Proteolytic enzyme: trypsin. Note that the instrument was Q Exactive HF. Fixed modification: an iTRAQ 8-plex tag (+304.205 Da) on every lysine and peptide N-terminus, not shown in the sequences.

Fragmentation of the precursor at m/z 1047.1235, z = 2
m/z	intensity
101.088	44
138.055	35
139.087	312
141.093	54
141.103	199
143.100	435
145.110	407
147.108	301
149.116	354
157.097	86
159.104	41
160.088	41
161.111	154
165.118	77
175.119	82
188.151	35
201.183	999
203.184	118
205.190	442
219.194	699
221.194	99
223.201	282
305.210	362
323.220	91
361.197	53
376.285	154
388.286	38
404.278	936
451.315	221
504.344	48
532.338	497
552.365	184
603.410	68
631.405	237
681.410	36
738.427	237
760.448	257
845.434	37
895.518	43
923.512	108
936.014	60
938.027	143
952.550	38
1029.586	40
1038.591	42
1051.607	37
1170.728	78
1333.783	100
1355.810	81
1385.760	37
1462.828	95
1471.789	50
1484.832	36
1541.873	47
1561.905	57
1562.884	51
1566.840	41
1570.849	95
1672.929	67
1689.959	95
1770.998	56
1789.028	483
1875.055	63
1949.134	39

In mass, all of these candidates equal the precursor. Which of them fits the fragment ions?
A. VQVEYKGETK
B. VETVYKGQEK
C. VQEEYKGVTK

Selected: A, VQVEYKGETK. Series b and y, matched ions: 16 for A, 3 for B and 7 for C.

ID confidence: high
Matched peaks:
- y1, 451.315
- y2, 552.365
- y3, 681.410
- y4, 738.427
- y5, 1170.728
- y6, 1333.783
- y7, 1462.828
- y8, 1561.905
- y9, 1689.959
- b1, 404.278
- b2, 532.338
- b3, 631.405
- b4, 760.448
- b5, 923.512
- b6, 1355.810
- b8, 1541.873
- y9-NH3, 1672.929
- a1, 376.285
- a2, 504.344
- a3, 603.410
- a5, 895.518
- tag ion, 305.210